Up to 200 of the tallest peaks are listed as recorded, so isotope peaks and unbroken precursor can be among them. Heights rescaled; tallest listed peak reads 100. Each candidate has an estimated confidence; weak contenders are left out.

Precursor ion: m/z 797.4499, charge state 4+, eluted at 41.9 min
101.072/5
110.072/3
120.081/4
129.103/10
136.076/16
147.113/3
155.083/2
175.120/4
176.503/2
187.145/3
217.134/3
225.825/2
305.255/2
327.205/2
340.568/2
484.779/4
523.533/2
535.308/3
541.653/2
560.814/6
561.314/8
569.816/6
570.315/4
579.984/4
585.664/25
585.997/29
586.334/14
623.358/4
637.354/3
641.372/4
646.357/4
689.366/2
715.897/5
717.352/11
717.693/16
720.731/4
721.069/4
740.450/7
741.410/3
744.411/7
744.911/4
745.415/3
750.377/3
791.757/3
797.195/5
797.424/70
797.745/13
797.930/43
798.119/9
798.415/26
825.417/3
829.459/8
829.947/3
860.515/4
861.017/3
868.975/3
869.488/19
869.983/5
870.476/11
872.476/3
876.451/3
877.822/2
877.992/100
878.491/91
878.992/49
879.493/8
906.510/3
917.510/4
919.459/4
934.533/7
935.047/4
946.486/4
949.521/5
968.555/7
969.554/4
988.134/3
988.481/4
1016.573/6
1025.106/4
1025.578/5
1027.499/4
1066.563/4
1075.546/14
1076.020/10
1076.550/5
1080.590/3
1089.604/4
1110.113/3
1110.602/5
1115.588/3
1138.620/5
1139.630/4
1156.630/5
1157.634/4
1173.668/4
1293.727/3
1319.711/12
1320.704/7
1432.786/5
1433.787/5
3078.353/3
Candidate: VRLTNGVEVTSYIPGIGHNLQEHSVVLVR
ID confidence: strong
Mods: none; Elemental formula: C141H232N42O42; Calculated mass: 3185.7309 Da; Precursor mass error: +12.4 ppm; Matched intensity: 56%; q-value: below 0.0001; Species: Acididesulfobacillus acetoxydans; Measured neutral mass: 3185.770 Da; Order not fixed by the main ion series: V1-G6, G15-I16, N19-V28
What each peak is: imm. Q = 101.072, imm. H = 110.072, b2-NH3^2+ = 120.081, imm. Y = 136.076, internal PG = 155.083, y1 = 175.120, b9^2+ = 484.779, b10^2+ = 535.308, b11-H2O^2+ = 569.816, b11-H2O^2+ isotope = 570.315, y16^3+ = 585.664, y16^3+ isotope = 585.997, y16^3+ 2nd isotope = 586.334, y17^3+ = 623.358, b6 = 641.372, y12^2+ = 715.897, b7 = 740.450, y13^2+ = 744.411, y13^2+ isotope = 744.911, y13^2+ 2nd isotope = 745.415, y15^2+ = 829.459, y16-H2O^2+ = 868.975, b8 = 869.488, b17-NH3^2+ = 870.476, y16^2+ = 877.992, y16^2+ isotope = 878.491, y16^2+ 2nd isotope = 878.992, y16^2+ 3rd isotope = 879.493, y17^2+ = 934.533, b9 = 968.555, b9 isotope = 969.554, y20^2+ = 1110.113, b11-H2O = 1138.620, b11-H2O isotope = 1139.630, b11 = 1156.630, b11 isotope = 1157.634, y11 = 1293.727, b12 = 1319.711, b12 isotope = 1320.704, b13 = 1432.786, b13 isotope = 1433.787

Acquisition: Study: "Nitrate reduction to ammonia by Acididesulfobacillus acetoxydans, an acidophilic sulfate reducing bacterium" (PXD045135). The sample comes from Acididesulfobacillus acetoxydans. Sample details: strain: DSM 29876; material: cells; medium: anoxic basal medium with glycerol and yeast extract; time: mid-exponential phase; treatment: sulfate as electron acceptor (20 mM sulfate). Digestion protease: trypsin. Acquisition: HCD on Orbitrap Exploris 480.